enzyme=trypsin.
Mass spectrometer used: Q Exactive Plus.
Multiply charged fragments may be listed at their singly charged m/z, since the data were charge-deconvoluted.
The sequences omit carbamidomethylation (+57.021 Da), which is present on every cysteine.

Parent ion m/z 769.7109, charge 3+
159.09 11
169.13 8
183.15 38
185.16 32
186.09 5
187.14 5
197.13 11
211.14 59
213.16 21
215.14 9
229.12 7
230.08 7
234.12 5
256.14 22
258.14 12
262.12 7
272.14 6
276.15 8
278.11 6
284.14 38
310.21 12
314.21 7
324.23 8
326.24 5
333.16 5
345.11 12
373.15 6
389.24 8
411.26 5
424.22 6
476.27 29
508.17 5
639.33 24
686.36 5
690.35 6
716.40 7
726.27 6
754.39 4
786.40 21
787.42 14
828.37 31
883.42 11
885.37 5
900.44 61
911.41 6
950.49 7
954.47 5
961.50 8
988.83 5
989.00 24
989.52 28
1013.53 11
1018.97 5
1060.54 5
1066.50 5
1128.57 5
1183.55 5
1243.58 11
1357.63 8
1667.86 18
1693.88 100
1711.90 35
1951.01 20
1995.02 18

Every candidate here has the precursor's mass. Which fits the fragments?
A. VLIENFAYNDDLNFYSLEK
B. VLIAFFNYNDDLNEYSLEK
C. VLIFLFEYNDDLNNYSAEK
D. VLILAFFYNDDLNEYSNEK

Option A, VLIENFAYNDDLNFYSLEK. Matching b and y ions: 14 for A, 6 for B, 3 for C and 4 for D.

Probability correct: 99%
Marked peaks:
185.16  a2+
213.16  b2+
258.14  y2-H2O+
276.15  y2+
326.24  b3+
333.16  internal NFA
345.11  internal NDD
389.24  y3+
476.27  y4+
508.17  internal YNDD
639.33  y5+
716.40  b6+
786.40  y6+
883.42  y7-NH3+
900.44  y7+
950.49  b8+
1013.53  y8+
1128.57  y9+
1243.58  y10+
1357.63  y11+